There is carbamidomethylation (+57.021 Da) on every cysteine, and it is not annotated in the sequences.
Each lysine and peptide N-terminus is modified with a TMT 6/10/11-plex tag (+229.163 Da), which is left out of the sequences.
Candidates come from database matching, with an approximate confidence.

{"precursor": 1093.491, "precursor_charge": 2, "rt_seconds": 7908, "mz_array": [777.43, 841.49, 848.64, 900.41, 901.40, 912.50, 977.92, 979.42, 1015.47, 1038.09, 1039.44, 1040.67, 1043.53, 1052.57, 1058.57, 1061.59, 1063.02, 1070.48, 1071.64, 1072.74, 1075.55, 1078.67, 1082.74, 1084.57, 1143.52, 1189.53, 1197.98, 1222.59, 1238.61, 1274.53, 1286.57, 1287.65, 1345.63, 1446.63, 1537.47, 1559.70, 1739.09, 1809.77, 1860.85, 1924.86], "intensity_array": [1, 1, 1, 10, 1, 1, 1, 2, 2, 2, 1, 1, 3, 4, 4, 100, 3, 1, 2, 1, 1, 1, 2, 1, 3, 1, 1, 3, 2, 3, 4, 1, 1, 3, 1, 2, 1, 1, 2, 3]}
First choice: M(+15.99)SYLTAMGADYLSCDSR
Confidence: 0.99
Alternatives: none close
Modifications: oxidation on M1
Chemical formula: C88[13C]4H145N22[15N]O32S3
Matched intensity: 18%
Bond coverage: 6 of 16
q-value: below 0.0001
From protein: Tight junction protein 2 (TJP2, Q9UDY2)
Residues: 901-917
Residues whose order the peaks leave open: M1-L4, G8-D10, Y11-D15, S16-R17
Fragment assignments: y7 = 900.41 | y10 = 1143.52 | y11 = 1274.53 | y13 = 1446.63 | b5 = 841.49 | b6 = 912.50 | b7 = 1043.53 | b10 = 1286.57 | b15 = 1924.86 | y7 M+1 = 901.40 | b10 M+1 = 1287.65

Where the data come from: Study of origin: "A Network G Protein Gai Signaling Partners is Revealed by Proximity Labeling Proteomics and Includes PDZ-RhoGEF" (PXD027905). The biological material was derived from Homo sapiens. The study used BioID2 proximity labeling in intact cells to find proteins that selectively interact with the GTP-bound (active) form of Gαi1. Biotinylated proteins from cells expressing BioID2-tagged Gαi1 constructs, including a constitutively active mutant, were compared by TMT 10-plex quantitative proteomics. All conditions are multiplexed in one pooled, fractionated sample. Protease used: trypsin. Tandem mass spectra were obtained on Orbitrap Fusion by means of CID fragmentation. Fragment tolerance: 0.5 m/z.